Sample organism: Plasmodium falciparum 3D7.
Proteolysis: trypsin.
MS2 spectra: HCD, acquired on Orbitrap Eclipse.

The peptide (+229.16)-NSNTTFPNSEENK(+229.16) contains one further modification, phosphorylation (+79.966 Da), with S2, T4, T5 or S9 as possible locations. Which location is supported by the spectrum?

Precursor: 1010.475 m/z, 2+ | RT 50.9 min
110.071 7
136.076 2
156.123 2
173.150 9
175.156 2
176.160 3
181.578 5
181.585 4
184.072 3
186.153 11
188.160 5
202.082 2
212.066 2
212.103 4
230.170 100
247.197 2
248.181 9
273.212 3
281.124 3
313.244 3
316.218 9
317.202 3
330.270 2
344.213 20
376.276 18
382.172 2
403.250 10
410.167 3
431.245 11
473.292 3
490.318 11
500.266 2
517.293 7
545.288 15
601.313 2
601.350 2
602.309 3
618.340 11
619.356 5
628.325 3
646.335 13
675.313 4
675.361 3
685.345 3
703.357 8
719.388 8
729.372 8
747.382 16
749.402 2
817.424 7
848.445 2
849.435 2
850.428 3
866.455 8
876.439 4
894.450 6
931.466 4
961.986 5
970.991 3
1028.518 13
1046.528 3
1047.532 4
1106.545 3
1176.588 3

Modification at S9 explains b5 at 747.382 and b6 at 894.450; modification at T5 does not. S9 accounts for b4 at 646.335, b5 at 747.382 and b6 at 894.450, which T4 cannot do. Localization to S9 is in line with b3 at 545.288, b4 at 646.335 and b5 at 747.382; localization to S2 is not. Modification site S9, peptide (+229.16)-NSNTTFPNS(+79.97)EENK(+229.16).

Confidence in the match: near certain
Matched peaks: {"184.072": "internal-SN-H2O", "202.082": "internal-SN", "212.103": "internal-PN", "230.170": "tag ion", "316.218": "a1", "344.213": "b1", "376.276": "y1", "403.250": "a2", "431.245": "b2", "473.292": "y2-NH3", "490.318": "y2", "517.293": "a3", "545.288": "b3", "601.350": "y3-H2O", "618.340": "a4", "619.356": "y3", "628.325": "b4-H2O", "646.335": "b4", "719.388": "a5", "729.372": "b5-H2O", "747.382": "b5", "817.424": "y5-H3PO4", "866.455": "a6", "876.439": "b6-H2O", "894.450": "b6", "931.466": "y6-H3PO4", "1028.518": "y7-H3PO4"}